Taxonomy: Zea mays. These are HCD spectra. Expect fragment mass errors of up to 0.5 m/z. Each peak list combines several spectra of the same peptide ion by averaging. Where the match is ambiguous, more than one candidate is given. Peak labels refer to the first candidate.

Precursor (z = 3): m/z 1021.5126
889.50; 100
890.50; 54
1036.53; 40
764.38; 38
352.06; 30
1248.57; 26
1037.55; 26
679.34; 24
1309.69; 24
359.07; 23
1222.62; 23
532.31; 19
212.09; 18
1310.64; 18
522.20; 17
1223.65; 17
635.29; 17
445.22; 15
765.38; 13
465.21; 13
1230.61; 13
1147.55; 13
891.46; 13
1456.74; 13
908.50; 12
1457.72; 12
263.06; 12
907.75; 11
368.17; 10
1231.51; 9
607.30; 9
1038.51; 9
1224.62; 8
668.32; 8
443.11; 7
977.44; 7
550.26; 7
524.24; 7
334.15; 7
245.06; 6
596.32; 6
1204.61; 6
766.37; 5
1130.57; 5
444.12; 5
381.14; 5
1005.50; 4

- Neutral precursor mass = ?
  From (m/z − 1.00728) × 3 we get 3061.516 Da.

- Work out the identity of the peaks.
  * 532.31 = y4
* 679.34 = y5 +F
* 889.50 = y7 +PI
* 445.22 = y7^2
* 1036.53 = y8 +F
* 1222.62 = y9 +W
* 1309.69 = y10 +S
* 1456.74 = y11 +F
* 907.75 = y14^2 +PNM[Oxidation]
* 352.06 = b3 +DVH
* 465.21 = b4 +L
* 522.20 = b5 +G
* 635.29 = b6 +I
* 764.38 = b7 +E
* 1147.55 = b11
* 1248.57 = b12 +T
* 368.17 = y3-NH3
* 1204.61 = y9-H2O
* 334.15 = b3-H2O
* 1130.57 = b11-NH3
* 1230.61 = b12-H2O
* 607.30 = a6
* 765.38 = b7 13C
* 890.50 = y7 13C
* 1037.55 = y8 13C
* 1223.65 = y9 13C
* 1310.64 = y10 13C
* 1457.72 = y11 13C

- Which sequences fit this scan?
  {"DVHLGIEPNTATPNM[Oxidation]FSWFPIFFPLR": "99%"}

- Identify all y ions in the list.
  y4, y5, y7, y8, y9, y10, y11 and y14.